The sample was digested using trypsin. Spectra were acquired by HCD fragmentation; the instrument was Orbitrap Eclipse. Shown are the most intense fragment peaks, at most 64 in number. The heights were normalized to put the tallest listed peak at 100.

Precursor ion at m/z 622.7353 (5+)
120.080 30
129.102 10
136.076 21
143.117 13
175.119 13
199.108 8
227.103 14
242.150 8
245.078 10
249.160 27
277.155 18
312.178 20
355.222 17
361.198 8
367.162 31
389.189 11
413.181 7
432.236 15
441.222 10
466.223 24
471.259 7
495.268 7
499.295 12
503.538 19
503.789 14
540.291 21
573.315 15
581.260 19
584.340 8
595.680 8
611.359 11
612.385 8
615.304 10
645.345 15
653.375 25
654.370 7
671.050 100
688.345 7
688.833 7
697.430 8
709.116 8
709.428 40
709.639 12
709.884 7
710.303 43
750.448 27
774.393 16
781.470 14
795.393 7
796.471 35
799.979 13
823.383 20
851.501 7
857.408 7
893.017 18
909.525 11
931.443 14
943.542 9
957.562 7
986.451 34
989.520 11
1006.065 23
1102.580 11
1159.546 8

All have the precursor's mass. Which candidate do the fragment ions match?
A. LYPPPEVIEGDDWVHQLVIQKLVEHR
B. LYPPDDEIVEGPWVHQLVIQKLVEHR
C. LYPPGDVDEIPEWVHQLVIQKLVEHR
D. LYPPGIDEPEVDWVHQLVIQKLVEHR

C (LYPPGDVDEIPEWVHQLVIQKLVEHR).

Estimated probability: 0.99
Matched peaks: 136.076 [Y immonium], 175.119 [y1], 249.160 [a2], 277.155 [b2], 312.178 [y2], 367.162 [PPGD internal], 413.181 [PEW internal], 441.222 [y3], 471.259 [b4], 540.291 [y4], 581.260 [PPGDVD internal], 595.680 [y14^3], 653.375 [y5], 671.050 [y16^3], 750.448 [y12^2], 781.470 [y6], 799.979 [y13^2], 857.408 [b8], 893.017 [y14^2], 909.525 [y7], 986.451 [b9], 1006.065 [y16^2]
Likely also present: TQQLLLATLQEAATTQENVAWR, charge 4, m/z 622.08; its peaks: 361.198 [y2], 432.236 [y3], 584.340 [b5], 645.345 [y5], 697.430 [b6], 774.393 [y6]